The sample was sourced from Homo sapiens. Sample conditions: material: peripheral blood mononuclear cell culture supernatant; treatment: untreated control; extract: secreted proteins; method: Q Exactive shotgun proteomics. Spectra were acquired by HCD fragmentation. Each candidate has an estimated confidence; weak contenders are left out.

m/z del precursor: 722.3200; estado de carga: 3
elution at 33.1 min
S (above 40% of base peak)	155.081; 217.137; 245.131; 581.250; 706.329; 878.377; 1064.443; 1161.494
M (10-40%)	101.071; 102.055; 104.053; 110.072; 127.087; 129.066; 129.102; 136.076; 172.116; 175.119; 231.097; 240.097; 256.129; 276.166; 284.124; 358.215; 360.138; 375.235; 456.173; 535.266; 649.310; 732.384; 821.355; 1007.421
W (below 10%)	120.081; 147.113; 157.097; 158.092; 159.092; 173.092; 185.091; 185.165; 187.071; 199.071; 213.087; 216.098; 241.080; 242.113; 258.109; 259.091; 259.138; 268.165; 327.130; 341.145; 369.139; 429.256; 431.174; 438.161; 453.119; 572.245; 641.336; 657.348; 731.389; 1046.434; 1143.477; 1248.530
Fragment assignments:
175.119: y1
276.166: y2
375.235: y3
535.266: y4
649.310: y5
706.329: y6
821.355: y7
878.377: y8
1007.421: y9
1064.443: y10
1161.494: y11
581.250: y11²⁺
1248.530: y12
245.131: b2
358.215: b3
429.256: b4
158.092: y1-NH3
259.138: y2-NH3
1046.434: y10-H2O
1143.477: y11-H2O
572.245: y11-H2O²⁺
641.336: b6-H2O
217.137: a2
127.087: PG-CO internal
155.081: PG internal
157.097: SP-CO internal
173.092: AT internal
185.091: SP internal
187.071: GE internal
213.087: TE-H2O internal
231.097: TE internal
241.080: EE-H2O internal
242.113: SPG internal
259.091: EE internal
284.124: PGE internal
341.145: PGEG internal
360.138: TEE internal
431.174: ATEE internal
456.173: PGEGD internal
102.055: imm. E
104.053: imm. M
Best match: MLLATEEQ[+0.9840]SPGEGDGNC[+57.0215]VTR (90%) or MLLATEEQSPGEGDGNC[+57.0215]VTR isolated at M+1 (10%)
Formula: C86H141N25O36S2 | Precursor error: -1.4 ppm | Matched intensity: 79% | Bond coverage: 15 of 19 | Source protein: Ceruloplasmin (CP, P00450) | Residues: 158-177 | Species: Homo sapiens | Measured neutral mass: 2163.938 Da | Residues whose order the peaks leave open: M1-L2, T5-Q8